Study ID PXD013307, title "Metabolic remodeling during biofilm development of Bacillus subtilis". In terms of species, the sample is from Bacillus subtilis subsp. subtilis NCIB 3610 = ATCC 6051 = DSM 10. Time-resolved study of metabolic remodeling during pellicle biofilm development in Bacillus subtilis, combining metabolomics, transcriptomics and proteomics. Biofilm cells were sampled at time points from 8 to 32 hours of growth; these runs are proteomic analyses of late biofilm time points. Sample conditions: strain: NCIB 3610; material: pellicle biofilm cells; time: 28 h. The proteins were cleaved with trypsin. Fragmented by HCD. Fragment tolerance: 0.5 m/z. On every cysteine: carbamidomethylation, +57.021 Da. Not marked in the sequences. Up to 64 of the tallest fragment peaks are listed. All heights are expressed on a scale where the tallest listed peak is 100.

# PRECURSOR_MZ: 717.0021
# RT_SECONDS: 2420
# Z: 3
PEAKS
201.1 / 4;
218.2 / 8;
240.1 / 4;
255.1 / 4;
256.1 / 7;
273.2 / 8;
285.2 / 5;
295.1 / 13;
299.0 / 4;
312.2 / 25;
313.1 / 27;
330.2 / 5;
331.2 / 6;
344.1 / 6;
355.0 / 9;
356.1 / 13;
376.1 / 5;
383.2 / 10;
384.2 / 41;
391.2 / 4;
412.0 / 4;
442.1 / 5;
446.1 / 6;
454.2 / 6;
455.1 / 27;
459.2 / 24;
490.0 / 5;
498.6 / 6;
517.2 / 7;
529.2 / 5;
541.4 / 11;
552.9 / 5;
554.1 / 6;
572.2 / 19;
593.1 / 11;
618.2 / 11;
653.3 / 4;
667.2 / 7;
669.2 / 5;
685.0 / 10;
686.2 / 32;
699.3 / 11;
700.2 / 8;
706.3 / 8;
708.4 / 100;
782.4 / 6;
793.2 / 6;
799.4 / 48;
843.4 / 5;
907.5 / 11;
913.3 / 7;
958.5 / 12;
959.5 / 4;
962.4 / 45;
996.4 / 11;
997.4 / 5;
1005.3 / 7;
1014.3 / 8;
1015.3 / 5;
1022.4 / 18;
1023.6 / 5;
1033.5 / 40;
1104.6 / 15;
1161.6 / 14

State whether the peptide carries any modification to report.
Yes. Modification entry: oxidation on M16.

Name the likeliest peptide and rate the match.
1. MDSHTINGGTIDNSIM[Oxidation]DLAK, 99%

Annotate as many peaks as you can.
b7 (799.4); b5 (572.2); y9 (1022.4); b10-H2O (996.4); y8 (907.5); y5 (593.1); b6 (685.0); b10 (1014.3); y6 (706.3); y2 (218.2); b9 (913.3); y4 (446.1); b5-H2O (554.1); b7-NH3 (782.4); y3 (331.2); b10-H2O isotope (997.4); y9 isotope (1023.6); b10 isotope (1015.3); y2-NH3 (201.1)

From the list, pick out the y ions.
y2, y3, y4, y5, y6, y8 and y9.

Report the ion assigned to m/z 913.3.
Identity of m/z 913.3: b9 - the first 9 residues (MDSHTINGG), charge 1+.

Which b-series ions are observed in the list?
b5, b6, b7, b9 and b10.

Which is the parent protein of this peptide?
Actin-like segregation protein (alfA, S5DTP8), residues 187 to 206.